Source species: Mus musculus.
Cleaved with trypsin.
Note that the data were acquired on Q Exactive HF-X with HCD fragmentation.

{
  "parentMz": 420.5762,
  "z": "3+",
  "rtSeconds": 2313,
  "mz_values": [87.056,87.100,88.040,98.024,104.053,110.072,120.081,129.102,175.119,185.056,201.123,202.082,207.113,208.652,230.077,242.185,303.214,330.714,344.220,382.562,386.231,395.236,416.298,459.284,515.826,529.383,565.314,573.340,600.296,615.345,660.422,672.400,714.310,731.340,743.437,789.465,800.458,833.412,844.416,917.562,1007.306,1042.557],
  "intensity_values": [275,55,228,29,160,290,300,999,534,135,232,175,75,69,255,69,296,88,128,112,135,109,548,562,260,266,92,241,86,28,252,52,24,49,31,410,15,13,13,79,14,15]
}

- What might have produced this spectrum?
  NDIKEMLLKR (confidence 99%)

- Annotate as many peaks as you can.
  - 87.056: a1
- 88.040: immonium D
- 104.053: immonium M
- 175.119: y1
- 202.082: a2
- 208.652: y3^2+
- 230.077: b2
- 242.185: internal-IK
- 303.214: y2
- 330.714: y5^2+
- 344.220: y8^3+
- 382.562: y9^3+
- 386.231: y6-H2O^2+
- 395.236: y6^2+
- 416.298: y3
- 459.284: y7^2+
- 515.826: y8^2+
- 529.383: y4
- 573.340: y9^2+
- 600.296: b5
- 660.422: y5
- 714.310: b6-NH3
- 731.340: b6
- 789.465: y6
- 844.416: b7
- 917.562: y7